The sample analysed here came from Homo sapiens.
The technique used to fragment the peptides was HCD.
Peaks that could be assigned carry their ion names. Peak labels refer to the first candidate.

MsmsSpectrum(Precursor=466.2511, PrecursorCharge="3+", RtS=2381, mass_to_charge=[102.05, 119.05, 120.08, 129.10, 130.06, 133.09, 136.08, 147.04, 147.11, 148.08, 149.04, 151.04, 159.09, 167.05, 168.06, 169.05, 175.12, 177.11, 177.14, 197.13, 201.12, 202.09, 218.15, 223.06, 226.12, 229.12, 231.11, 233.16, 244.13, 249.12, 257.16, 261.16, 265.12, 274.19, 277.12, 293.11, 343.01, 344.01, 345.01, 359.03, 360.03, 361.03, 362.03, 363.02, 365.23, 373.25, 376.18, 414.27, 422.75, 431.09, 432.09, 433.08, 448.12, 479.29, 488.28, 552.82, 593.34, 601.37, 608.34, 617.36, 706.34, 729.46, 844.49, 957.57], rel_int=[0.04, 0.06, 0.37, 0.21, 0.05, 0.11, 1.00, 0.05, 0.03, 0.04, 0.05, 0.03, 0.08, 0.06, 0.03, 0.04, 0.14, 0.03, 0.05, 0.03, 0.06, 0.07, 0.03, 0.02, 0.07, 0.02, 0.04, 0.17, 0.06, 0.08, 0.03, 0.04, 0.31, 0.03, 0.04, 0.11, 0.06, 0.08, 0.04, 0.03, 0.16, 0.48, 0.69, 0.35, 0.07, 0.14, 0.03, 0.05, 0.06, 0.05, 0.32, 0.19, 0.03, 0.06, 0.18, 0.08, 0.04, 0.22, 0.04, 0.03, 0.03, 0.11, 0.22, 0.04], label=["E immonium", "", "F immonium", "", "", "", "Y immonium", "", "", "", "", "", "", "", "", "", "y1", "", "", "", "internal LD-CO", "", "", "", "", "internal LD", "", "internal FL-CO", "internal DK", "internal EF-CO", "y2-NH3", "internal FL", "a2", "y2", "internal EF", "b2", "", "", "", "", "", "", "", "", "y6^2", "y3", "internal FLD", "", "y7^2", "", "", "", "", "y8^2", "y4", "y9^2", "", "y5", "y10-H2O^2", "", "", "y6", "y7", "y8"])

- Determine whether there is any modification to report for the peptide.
  Modifications to report: none.

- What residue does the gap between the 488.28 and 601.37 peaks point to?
  The step is 113.09; leucine or isoleucine (L/I) has residue mass 113.08 and matches it.

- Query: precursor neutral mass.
  From (m/z − 1.00728) × 3 we get 1395.731 Da.

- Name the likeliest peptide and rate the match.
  {"YEFLDKLDVVR": "99%"}

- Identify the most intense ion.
  At m/z 136.08 the ion is Y immonium, which denotes the immonium ion of tyrosine.

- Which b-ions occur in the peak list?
  b2.

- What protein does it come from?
  26S proteasome non-ATPase regulatory subunit 3 (PSMD3, O43242), residues 218 to 228.